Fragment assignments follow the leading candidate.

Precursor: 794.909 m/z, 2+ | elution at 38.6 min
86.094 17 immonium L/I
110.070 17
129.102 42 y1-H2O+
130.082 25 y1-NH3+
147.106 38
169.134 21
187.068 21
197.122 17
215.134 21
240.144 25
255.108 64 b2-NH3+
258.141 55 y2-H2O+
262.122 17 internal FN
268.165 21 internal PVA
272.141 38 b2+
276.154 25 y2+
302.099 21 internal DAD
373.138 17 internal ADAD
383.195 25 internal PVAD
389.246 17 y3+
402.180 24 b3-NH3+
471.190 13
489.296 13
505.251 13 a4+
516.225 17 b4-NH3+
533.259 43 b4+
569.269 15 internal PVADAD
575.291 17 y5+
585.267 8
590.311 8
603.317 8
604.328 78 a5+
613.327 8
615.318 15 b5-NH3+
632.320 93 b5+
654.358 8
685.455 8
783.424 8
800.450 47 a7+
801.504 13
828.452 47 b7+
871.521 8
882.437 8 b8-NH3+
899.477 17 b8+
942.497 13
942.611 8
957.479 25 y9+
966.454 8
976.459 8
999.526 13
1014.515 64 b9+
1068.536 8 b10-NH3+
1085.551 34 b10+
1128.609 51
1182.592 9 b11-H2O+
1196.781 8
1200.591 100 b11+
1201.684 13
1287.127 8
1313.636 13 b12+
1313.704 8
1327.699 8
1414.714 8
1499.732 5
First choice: DRFNVPVADADLEK, uncertain; DRFNVPVADADIEK, uncertain
The sequence fits with Ile and with Leu.

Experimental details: The proteins were cleaved with trypsin.